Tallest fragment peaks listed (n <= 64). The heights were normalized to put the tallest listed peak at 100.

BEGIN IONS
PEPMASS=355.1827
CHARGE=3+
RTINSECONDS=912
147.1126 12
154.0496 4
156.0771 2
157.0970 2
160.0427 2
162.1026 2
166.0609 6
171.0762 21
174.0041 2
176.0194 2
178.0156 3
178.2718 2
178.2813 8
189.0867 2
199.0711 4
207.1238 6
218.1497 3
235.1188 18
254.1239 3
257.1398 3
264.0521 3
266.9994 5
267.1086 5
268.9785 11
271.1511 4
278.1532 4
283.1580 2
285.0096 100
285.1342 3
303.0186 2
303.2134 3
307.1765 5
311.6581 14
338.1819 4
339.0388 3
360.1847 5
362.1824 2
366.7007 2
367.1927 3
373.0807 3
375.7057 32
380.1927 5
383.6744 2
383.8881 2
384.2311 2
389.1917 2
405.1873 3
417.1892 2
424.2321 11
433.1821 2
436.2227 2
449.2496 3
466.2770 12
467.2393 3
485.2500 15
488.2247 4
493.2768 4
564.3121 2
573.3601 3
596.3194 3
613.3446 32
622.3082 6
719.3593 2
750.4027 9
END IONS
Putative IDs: {"ESPHFYRK": "99%"}
Mods: none; Formula: C49H70N14O13; Explained intensity: 31%
Explained peaks:
| m/z | ion |
|---|---|
| 147.1126 | y1 |
| 189.0867 | a2 |
| 199.0711 | b2-H2O |
| 283.1580 | y6^3 |
| 303.2134 | y2 |
| 307.1765 | y4^2 |
| 367.1927 | y5-NH3^2 |
| 375.7057 | y5^2 |
| 424.2321 | y6^2 |
| 433.1821 | b4-H2O |
| 449.2496 | y3-NH3 |
| 466.2770 | y3 |
| 467.2393 | int(FYR) |
| 596.3194 | y4-NH3 |
| 613.3446 | y4 |
| 750.4027 | y5 |

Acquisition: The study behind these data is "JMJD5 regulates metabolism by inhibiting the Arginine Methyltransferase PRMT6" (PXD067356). Species listed for the study: Homo sapiens and Mus musculus. The sample: genotype: JMJD5 catalytically dead mutant. Enzyme: trypsin. Which instrument and fragmentation? Orbitrap Fusion Lumos and HCD.